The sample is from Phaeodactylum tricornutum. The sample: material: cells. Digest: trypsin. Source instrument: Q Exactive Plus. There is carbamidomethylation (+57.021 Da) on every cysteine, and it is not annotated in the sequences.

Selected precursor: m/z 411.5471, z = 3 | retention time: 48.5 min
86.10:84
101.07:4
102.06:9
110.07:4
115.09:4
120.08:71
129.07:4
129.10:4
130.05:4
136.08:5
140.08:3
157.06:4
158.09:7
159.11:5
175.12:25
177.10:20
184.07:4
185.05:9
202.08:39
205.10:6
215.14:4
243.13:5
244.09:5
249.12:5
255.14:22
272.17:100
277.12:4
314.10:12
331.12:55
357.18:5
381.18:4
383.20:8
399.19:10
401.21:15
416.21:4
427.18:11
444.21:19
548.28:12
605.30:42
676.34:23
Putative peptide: SNELIAGFEPR
Confidence in the match: secure
Close rivals: n/a
Mods: none
Calculated monoisotopic mass: 1231.6197 Da
Intensity explained: 93%
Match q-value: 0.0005
Protein: Uncharacterized protein (PTTT1_LOCUS39311, A0A8J9X579)
Position in protein: 26-36
Precursor neutral mass: 1231.619 Da
Termini: one end was not made by the enzyme
Order not shown by the fragments: S1-N2
Annotated peaks: 175.12 (y1), 272.17 (y2), 401.21 (y3), 548.28 (y4), 605.30 (y5), 676.34 (y6), 202.08 (b2), 331.12 (b3), 444.21 (b4), 158.09 (y1-NH3), 255.14 (y2-NH3), 383.20 (y3-H2O), 184.07 (b2-H2O), 185.05 (b2-NH3), 314.10 (b3-NH3), 427.18 (b4-NH3), 416.21 (a4), 101.07 (internal-AG-CO), 129.07 (internal-AG), 177.10 (internal-GF-CO), 205.10 (internal-GF), 215.14 (internal-EL-CO), 243.13 (internal-EL), 244.09 (internal-NE), 249.12 (internal-FE-CO), 277.12 (internal-FE), 357.18 (internal-NEL), 86.10 (Imm-L/I), 102.06 (Imm-E), 120.08 (Imm-F)